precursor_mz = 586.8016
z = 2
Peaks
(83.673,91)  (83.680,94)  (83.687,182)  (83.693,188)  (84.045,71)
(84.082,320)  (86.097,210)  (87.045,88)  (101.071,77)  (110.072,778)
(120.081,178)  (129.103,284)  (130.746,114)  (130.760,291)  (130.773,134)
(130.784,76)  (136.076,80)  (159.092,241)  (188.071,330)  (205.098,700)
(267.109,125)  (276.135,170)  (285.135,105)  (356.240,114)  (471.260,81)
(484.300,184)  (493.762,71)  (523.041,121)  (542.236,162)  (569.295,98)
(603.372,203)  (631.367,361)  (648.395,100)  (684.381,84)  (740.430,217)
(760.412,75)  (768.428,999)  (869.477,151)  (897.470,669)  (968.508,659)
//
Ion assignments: 84.05 E-H2O immonium; 84.08 K-NH3 immonium; 101.07 Q immonium; 110.07 H immonium; 120.08 F immonium; 159.09 W immonium; 205.10 y1+; 267.11 internal HE; 276.14 y2+; 285.14 internal FH; 356.24 b3+; 484.30 b4+; 542.24 y4+; 603.37 a5+; 631.37 b5+; 740.43 a6+; 768.43 b6+; 869.48 a7+; 897.47 b7+; 968.51 b8+
Best hit: RAKQFHEAW
Confidence in the match: 0.99
PTMs: none; Matched intensity: 70%; Residues the ladder does not order: R1-K3

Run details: Material from Homo sapiens was analysed. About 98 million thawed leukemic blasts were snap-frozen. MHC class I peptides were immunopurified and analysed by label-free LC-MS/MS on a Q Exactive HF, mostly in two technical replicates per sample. Note that the peptides were measured with no protease digestion. The instrument was Q Exactive HF.